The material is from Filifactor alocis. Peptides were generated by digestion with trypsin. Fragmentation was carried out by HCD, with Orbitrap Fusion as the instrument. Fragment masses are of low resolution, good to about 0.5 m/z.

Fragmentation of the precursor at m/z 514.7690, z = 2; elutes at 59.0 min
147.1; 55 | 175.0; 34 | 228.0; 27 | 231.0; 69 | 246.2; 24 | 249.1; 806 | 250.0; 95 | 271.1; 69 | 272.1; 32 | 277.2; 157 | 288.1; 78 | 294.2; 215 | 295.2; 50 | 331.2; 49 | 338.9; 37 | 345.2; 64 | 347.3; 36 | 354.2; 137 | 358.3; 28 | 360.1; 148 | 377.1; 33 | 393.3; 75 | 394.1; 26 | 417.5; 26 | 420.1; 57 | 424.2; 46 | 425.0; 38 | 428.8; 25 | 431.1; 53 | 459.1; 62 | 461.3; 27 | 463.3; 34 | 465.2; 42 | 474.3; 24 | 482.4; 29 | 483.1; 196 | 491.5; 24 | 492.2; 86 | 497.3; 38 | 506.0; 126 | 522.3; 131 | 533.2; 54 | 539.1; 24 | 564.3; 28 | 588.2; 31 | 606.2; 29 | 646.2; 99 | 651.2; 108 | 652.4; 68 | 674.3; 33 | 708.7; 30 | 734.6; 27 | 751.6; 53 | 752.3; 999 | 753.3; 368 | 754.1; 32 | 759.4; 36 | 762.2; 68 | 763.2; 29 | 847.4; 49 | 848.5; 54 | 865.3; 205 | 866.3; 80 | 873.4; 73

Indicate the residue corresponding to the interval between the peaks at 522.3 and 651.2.
Observed difference: 128.9. Matching residue: glutamate (E). Residue mass: 129.0.

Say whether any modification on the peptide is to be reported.
No, none to report.

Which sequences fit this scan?
* YLTEEVFK, secure

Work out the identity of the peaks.
147.1	y1
249.1	a2
277.2	b2
294.2	y2
360.1	b3-H2O
393.3	y3
394.1	y3 iso1
506.0	prec-H2O++
522.3	y4
651.2	y5
752.3	y6
753.3	y6 iso1
847.4	y7-H2O
848.5	y7-NH3
865.3	y7 or b7-NH3

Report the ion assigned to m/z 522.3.
The peak at m/z 522.3 is y4: the last 4 residues (EVFK), charge 1+.

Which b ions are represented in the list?
b2.

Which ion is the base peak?
The ion y6 gives the peak at m/z 752.3; it corresponds to the last 6 residues (TEEVFK), charge 1+.